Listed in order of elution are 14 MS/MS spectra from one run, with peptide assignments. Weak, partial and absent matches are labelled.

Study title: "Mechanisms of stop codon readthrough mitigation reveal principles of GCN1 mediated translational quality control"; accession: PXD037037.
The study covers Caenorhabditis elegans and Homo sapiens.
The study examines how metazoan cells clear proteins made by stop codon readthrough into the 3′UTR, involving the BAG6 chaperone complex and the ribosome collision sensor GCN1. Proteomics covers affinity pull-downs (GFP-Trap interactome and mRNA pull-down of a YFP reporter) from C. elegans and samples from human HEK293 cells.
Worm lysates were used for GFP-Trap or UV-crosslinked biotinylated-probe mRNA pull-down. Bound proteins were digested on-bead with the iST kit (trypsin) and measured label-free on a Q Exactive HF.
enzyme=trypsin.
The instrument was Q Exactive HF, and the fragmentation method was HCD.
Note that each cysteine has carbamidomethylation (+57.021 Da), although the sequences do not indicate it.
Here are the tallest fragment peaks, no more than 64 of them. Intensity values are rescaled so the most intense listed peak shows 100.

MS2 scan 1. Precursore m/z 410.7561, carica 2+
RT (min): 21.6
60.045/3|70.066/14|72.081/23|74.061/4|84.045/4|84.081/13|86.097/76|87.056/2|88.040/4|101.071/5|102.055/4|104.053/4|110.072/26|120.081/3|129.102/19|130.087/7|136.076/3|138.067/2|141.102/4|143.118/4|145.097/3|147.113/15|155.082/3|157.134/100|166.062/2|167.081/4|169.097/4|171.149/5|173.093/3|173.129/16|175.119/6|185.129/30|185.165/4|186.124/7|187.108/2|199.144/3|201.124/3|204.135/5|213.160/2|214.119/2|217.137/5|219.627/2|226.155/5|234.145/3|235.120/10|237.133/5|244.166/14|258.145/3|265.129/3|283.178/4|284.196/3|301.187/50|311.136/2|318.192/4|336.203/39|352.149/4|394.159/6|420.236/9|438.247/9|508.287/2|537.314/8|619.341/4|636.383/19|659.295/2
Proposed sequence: AIVVHPGK (95%)
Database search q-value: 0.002; From protein: Low-density lipoprotein receptor-related protein (lrp-1, Q04833); Protein positions: 3437-3444; Taxon: Caenorhabditis elegans
Peak assignments: 70.066 imm P, 72.081 imm V, 84.081 imm K-NH3, 86.097 imm L/I, 110.072 imm H, 129.102 y1-H2O, 130.087 y1-NH3, 147.113 y1, 155.082 int PG, 157.134 a2, 171.149 int VV-CO, 185.129 b2, 185.165 int IV-CO, 186.124 y2-H2O, 187.108 y2-NH3, 199.144 int VV, 204.135 y2, 213.160 int IV, 219.627 y4++, 235.120 int HP, 237.133 int VH, 283.178 y3-H2O, 284.196 b3, 301.187 y3, 336.203 int VVH, 420.236 y4-H2O, 438.247 y4, 537.314 y5, 636.383 y6

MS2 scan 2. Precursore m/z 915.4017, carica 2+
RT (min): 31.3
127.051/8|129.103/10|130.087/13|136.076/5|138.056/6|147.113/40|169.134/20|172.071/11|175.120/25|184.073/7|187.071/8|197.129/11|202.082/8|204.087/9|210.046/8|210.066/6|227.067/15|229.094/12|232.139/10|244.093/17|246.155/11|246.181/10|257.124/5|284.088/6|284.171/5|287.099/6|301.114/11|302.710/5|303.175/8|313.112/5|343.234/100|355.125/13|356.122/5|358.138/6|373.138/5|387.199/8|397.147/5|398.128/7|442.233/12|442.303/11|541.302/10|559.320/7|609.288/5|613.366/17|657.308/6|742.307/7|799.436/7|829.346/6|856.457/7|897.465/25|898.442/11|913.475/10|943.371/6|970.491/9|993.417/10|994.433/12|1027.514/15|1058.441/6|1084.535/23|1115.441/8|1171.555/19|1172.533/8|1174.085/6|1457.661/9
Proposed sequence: no confident match

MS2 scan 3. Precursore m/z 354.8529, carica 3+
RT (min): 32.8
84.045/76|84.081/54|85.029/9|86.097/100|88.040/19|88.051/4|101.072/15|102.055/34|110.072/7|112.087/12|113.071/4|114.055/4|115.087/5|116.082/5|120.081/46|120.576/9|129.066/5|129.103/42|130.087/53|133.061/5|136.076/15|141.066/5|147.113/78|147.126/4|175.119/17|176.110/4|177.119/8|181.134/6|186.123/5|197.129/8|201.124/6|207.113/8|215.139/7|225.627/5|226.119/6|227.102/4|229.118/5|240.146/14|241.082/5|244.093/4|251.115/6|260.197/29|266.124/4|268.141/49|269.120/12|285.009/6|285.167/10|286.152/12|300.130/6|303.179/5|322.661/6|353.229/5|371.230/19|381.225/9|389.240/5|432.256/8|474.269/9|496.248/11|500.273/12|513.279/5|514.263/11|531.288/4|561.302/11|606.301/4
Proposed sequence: RTLEDDSVK (45%)
Peak assignments: 84.045 imm E-H2O, 84.081 imm K-NH3, 86.097 imm L/I, 88.040 imm D, 102.055 imm E, 112.087 imm R-NH3, 120.576 b2-H2O++, 129.103 y1-H2O, 130.087 y1-NH3, 147.113 y1, 177.119 b3-H2O++, 186.123 b3++, 240.146 b2-H2O, 353.229 b3-H2O, 500.273 b4

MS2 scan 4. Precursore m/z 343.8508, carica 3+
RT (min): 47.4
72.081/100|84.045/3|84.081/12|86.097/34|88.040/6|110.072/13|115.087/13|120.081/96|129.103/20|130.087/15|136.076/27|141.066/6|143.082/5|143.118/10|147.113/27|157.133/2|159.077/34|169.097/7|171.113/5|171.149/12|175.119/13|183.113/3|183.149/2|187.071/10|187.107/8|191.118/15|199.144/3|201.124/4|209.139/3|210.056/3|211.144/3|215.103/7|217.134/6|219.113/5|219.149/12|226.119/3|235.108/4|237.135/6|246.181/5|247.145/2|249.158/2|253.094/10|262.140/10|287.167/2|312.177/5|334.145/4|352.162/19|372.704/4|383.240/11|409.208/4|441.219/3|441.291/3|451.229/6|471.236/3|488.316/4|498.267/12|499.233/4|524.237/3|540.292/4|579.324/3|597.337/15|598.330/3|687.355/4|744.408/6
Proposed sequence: VDAFVDHVK (99%)
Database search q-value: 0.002; From protein: Alpha-mannosidase (aman-1, Q20829); Protein positions: 265-273; Taxon: Caenorhabditis elegans
Peak assignments: 72.081 imm V, 84.081 imm K-NH3, 88.040 imm D, 110.072 imm H, 120.081 imm F, 129.103 y1-H2O, 130.087 y1-NH3, 147.113 y1, 159.077 int DA-CO, 187.071 int DA, 187.107 a2, 191.118 int AF-CO, 209.139 int HV-CO, 215.103 b2, 219.113 int AF, 219.149 int FV-CO, 237.135 int HV, 246.181 y2, 247.145 int FV, 253.094 int DH, 352.162 int VDH, 372.704 y6++, 383.240 y3, 451.229 int VDHV, 498.267 y4, 499.233 int FVDH, 579.324 y5-H2O, 597.337 y5, 744.408 y6

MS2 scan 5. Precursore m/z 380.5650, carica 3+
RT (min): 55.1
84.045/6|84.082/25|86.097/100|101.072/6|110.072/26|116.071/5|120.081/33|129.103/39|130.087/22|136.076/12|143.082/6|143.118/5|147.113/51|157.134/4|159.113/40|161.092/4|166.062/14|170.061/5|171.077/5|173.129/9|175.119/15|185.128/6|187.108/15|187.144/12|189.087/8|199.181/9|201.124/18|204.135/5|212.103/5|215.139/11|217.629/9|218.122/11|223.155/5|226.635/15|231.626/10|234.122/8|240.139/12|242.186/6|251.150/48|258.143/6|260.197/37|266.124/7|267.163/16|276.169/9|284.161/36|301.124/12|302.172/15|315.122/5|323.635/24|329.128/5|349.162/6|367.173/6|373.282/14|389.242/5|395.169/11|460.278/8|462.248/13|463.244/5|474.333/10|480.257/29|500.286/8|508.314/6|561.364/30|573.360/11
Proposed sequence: IHQTVSTLLK (98%)
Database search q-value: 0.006; From protein: Vacuolar protein sorting-associated protein 45 (vps-45, H2KYN0); Protein positions: 408-417; Taxon: Caenorhabditis elegans
Peak assignments: 84.045 imm Q-NH3, 84.082 imm K-NH3, 86.097 imm L/I, 101.072 imm Q, 110.072 imm H, 129.103 y1-H2O, 130.087 y1-NH3, 147.113 y1, 159.113 int VS-CO, 161.092 int ST-CO, 171.077 int ST-H2O, 173.129 int TV-CO, 187.108 int VS, 187.144 y3++, 189.087 int ST, 201.124 int TV, 215.139 int TL, 223.155 a2, 231.626 b4-H2O++, 242.186 y2-H2O, 251.150 b2, 260.197 y2, 266.124 int HQ, 284.161 int STL-H2O, 302.172 int STL, 349.162 int HQT-H2O, 367.173 int HQT, 373.282 y3, 462.248 b4-H2O, 474.333 y4, 480.257 b4, 561.364 y5

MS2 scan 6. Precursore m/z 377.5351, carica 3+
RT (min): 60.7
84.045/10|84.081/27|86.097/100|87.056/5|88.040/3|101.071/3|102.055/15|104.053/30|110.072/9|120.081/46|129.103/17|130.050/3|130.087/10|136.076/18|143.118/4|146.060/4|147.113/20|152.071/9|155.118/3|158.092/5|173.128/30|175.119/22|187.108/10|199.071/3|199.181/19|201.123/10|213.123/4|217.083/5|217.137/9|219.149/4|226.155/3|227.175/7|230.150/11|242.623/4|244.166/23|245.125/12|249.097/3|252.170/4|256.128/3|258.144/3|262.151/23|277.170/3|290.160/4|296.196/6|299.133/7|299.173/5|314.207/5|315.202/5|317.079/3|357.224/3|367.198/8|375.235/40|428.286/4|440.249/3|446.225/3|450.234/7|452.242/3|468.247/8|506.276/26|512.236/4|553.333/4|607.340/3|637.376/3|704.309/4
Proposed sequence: unidentified

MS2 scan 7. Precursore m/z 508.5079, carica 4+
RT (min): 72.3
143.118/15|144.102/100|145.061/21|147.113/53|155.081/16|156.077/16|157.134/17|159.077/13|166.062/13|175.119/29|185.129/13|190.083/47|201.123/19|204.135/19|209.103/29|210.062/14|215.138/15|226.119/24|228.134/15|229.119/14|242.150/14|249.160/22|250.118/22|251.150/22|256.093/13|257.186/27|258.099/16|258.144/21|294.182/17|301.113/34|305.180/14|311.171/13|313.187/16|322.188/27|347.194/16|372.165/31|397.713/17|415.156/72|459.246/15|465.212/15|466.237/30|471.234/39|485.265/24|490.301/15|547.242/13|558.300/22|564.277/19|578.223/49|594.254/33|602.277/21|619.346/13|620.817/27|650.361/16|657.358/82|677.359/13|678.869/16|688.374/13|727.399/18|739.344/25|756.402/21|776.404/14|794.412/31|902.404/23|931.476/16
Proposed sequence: no confident match

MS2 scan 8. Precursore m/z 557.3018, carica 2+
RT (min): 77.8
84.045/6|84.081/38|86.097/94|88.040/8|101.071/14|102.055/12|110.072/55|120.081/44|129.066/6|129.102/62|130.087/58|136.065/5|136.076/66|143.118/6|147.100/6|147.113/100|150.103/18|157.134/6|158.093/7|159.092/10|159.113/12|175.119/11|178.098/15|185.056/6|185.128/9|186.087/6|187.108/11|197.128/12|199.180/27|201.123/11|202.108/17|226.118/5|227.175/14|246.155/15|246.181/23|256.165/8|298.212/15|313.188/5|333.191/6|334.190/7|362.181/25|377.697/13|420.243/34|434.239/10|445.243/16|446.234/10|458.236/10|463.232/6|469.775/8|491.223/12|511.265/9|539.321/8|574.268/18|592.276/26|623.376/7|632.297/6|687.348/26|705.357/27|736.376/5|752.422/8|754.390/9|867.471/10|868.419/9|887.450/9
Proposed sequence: not identified

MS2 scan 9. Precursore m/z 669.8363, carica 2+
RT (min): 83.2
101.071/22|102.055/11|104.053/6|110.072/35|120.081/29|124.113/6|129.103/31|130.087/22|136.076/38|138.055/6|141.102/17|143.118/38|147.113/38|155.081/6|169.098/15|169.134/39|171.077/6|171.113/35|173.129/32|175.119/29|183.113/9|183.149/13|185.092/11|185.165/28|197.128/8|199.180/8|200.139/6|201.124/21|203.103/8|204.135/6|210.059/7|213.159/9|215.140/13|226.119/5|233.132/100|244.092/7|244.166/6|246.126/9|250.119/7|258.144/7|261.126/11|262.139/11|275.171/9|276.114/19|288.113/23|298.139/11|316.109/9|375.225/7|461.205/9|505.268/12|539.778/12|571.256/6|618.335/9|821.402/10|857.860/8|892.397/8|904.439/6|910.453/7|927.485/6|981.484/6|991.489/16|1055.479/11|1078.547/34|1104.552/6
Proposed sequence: no confident match

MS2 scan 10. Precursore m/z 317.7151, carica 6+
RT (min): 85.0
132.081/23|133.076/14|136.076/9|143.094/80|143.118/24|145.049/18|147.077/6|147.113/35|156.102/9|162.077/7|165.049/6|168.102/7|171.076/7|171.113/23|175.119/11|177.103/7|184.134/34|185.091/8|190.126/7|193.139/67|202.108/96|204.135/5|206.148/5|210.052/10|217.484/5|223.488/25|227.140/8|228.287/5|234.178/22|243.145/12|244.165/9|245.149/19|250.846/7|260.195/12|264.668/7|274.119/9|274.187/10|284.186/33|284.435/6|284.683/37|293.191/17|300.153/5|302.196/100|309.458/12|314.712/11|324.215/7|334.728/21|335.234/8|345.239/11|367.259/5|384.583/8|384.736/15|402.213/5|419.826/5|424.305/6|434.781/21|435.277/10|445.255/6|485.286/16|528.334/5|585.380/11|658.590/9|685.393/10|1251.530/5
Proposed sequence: unidentified

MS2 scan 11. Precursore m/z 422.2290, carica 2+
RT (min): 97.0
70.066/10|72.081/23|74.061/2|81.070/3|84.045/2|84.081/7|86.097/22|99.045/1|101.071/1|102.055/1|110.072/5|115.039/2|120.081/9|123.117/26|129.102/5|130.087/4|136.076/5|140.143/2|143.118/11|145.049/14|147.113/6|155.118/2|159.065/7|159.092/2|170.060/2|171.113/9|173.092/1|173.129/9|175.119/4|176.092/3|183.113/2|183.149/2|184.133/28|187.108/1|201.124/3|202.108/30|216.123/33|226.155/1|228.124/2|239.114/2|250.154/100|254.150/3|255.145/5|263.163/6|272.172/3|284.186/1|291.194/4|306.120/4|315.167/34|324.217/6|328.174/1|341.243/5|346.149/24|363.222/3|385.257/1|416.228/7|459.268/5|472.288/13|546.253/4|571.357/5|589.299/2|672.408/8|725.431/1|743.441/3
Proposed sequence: SFHLSPR (40%)
Peak assignments: 70.066 imm P, 86.097 imm L/I, 110.072 imm H, 120.081 imm F, 175.119 y1, 255.145 y2-NH3, 272.172 y2, 472.288 y4
Another precursor seems to contribute: VATVSLPR, 2+, precursor 421.76. Ions: 171.113 b2, 385.257 y3, 571.357 y5, 672.408 y6, 743.441 y7

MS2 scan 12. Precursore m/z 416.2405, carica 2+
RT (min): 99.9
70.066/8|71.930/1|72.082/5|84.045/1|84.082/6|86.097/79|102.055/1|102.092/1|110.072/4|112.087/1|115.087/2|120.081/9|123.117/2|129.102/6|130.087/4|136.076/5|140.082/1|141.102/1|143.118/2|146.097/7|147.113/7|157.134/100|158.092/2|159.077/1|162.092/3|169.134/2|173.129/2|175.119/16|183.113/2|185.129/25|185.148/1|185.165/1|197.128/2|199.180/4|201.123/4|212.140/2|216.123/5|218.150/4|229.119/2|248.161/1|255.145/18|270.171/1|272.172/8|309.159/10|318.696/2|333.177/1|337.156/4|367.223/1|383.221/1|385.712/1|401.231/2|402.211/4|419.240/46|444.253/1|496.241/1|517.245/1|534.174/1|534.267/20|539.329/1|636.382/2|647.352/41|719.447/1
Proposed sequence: AILDFPR (90%)
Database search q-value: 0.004; From protein: Probable ubiquitin-conjugating enzyme E2 7 (ubc-7, P34477); Protein positions: 55-61; Taxon: Caenorhabditis elegans
Peak assignments: 70.066 imm P, 86.097 imm L/I, 112.087 imm R-NH3, 120.081 imm F, 157.134 a2, 158.092 y1-NH3, 175.119 y1, 185.129 b2, 201.123 int LD-CO, 229.119 int LD, 255.145 y2-NH3, 272.172 y2, 401.231 y3-H2O, 402.211 y3-NH3, 419.240 y3, 517.245 y4-NH3, 534.267 y4, 647.352 y5

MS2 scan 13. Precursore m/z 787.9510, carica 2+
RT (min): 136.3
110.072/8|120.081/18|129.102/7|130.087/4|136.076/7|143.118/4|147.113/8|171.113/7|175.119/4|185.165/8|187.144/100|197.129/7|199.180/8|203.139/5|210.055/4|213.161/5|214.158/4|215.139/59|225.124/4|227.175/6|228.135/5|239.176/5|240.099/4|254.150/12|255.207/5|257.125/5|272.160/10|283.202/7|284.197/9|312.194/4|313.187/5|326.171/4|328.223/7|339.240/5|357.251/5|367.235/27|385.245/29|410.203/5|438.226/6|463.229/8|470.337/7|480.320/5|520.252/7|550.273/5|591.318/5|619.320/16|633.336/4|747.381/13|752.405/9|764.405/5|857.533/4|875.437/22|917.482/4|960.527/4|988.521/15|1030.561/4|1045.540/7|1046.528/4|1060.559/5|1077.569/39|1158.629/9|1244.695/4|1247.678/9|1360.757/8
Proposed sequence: not identified

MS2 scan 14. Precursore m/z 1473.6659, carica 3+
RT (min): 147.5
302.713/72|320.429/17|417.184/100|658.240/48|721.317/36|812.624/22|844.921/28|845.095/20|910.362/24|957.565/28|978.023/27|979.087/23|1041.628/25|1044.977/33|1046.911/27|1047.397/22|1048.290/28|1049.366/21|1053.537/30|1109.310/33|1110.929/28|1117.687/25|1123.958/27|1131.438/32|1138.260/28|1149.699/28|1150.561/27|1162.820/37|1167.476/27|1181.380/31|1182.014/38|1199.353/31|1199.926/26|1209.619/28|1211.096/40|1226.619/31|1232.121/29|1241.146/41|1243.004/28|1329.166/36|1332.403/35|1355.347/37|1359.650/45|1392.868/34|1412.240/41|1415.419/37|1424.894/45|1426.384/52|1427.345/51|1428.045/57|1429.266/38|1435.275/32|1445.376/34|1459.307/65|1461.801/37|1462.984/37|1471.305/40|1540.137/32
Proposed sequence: unknown